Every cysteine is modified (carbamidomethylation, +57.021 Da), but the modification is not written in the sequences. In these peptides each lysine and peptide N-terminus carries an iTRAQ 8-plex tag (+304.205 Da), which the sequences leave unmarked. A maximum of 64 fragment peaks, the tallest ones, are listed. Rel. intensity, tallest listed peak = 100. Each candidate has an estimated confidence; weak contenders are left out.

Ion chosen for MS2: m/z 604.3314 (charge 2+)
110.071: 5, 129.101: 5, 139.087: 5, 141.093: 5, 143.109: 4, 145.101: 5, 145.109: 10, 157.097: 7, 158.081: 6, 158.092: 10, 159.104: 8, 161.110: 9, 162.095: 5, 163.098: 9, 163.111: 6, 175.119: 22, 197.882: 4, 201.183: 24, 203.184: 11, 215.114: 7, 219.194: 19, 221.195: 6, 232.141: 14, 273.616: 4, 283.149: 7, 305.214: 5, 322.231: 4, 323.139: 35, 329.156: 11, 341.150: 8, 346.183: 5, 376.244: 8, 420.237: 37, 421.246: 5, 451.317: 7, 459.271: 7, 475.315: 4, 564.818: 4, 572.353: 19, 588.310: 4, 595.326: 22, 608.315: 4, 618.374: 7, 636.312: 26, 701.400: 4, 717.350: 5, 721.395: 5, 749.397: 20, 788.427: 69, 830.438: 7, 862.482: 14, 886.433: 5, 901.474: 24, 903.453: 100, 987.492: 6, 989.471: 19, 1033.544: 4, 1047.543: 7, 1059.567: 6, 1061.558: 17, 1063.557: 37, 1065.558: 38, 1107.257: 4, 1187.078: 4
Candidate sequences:
1. DSELLNGR (firm)
Theoretical neutral mass: 1206.6511 Da
Intensity explained: 37%
Annotated peaks:
110.071: 5 ?, 129.101: 5 ?, 139.087: 5 ?, 141.093: 5 ?, 143.109: 4 ?, 145.101: 5 ?, 145.109: 10 ?, 157.097: 7 ?, 158.081: 6 ?, 158.092: 10 y1-NH3, 159.104: 8 ?, 161.110: 9 ?, 162.095: 5 ?, 163.098: 9 ?, 163.111: 6 ?, 175.119: 22 y1, 197.882: 4 ?, 201.183: 24 ?, 203.184: 11 ?, 215.114: 7 y2-NH3, 219.194: 19 ?, 221.195: 6 ?, 232.141: 14 y2, 273.616: 4 ?, 283.149: 7 ?, 305.214: 5 tag ion, 322.231: 4 ?, 323.139: 35 ?, 329.156: 11 y3-NH3, 341.150: 8 ?, 346.183: 5 y3, 376.244: 8 ?, 420.237: 37 b1, 421.246: 5 b1 isotope, 451.317: 7 ?, 459.271: 7 y4, 475.315: 4 ?, 564.818: 4 ?, 572.353: 19 y5, 588.310: 4 ?, 595.326: 22 p-H2O^2, 608.315: 4 a3, 618.374: 7 ?, 636.312: 26 b3, 701.400: 4 y6, 717.350: 5 ?, 721.395: 5 a4, 749.397: 20 b4, 788.427: 69 y7, 830.438: 7 ?, 862.482: 14 b5, 886.433: 5 ?, 901.474: 24 ?, 903.453: 100 ?, 987.492: 6 ?, 989.471: 19 ?, 1033.544: 4 b7, 1047.543: 7 ?, 1059.567: 6 ?, 1061.558: 17 ?, 1063.557: 37 ?, 1065.558: 38 ?, 1107.257: 4 ?, 1187.078: 4 ?

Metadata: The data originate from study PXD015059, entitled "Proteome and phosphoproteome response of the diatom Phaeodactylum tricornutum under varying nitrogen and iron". The sample derives from Phaeodactylum tricornutum. Source instrument: LTQ Orbitrap Velos.